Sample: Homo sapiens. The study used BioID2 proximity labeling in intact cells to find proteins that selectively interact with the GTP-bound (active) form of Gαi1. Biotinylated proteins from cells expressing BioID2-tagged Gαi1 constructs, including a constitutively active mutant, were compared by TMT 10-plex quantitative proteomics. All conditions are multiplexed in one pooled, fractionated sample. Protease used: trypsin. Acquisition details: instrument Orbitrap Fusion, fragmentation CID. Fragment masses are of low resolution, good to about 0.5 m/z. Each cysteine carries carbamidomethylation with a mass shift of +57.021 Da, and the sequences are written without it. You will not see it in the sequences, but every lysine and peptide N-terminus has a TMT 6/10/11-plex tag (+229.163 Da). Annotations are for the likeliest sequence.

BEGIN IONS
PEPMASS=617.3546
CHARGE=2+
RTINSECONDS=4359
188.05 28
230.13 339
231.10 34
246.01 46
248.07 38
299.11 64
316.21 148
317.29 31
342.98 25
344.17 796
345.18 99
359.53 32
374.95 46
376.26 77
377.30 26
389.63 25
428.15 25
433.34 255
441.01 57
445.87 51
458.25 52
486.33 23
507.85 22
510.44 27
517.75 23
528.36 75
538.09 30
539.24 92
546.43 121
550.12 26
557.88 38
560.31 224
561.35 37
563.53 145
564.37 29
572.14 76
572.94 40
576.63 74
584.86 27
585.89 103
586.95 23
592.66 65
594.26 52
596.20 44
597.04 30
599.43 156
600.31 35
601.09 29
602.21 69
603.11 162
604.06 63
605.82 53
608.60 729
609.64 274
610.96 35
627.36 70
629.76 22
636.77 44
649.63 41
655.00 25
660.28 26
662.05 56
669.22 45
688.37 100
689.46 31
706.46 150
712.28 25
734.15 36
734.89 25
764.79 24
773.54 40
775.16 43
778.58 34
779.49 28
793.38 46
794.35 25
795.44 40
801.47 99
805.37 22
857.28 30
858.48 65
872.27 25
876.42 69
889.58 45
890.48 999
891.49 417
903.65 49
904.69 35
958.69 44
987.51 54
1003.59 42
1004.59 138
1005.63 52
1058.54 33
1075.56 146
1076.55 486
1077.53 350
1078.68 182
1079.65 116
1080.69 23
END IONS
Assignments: [(376.26, "y(1)"), (433.34, "y(2)"), (546.43, "y(3)"), (706.46, "y(4)"), (890.48, "y(6)"), (344.17, "b(1)"), (688.37, "b(4)"), (801.47, "b(5)"), (858.48, "b(6)"), (316.21, "a(1)"), (608.60, "precursor-H2O 2+"), (377.30, "y(1) isotope"), (891.49, "y(6) isotope")]
First choice: NPSCLGK 0.99
PTMs: only the fixed ones
Chemical formula: C47[13C]8H94N12[15N]2O15S
Calculated monoisotopic mass: 1232.6953 Da
Error: -0.5 ppm
Share of listed intensity explained: 40%
Precursor neutral mass: 1232.695 Da
Residues the ladder does not order: P2-S3